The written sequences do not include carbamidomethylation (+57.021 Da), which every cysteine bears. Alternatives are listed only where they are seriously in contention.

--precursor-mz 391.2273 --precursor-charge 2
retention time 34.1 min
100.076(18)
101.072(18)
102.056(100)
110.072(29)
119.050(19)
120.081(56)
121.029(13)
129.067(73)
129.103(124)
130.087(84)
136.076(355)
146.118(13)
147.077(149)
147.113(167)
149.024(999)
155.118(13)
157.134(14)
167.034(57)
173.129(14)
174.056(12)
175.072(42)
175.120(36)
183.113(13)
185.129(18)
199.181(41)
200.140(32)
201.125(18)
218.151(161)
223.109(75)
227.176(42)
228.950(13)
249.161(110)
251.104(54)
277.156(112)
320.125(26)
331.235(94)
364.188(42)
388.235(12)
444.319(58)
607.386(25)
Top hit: SSYLLAK 99%
PTMs: none | Elemental formula: C36H60N8O11 | Theoretical neutral mass: 780.4382 Da | Bonds covered: 5 of 6 | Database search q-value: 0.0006 | From protein: Dehydrogenase/reductase 4 (Dhrs4, Q9VRJ4) | Location: 183-189
Annotation: 129.103 y1-H2O; 130.087 y1-NH3; 136.076 immonium Y; 147.077 a2; 147.113 y1; 175.072 b2; 200.140 y2-H2O; 201.125 y2-NH3; 218.151 y2; 320.125 b3-H2O; 331.235 y3; 364.188 SYL internal; 444.319 y4; 607.386 y5

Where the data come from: Source organism: Drosophila melanogaster. Sample conditions: extract: affinity pull-down. Protein cleavage by trypsin. The instrument was Q Exactive, and the fragmentation method was HCD.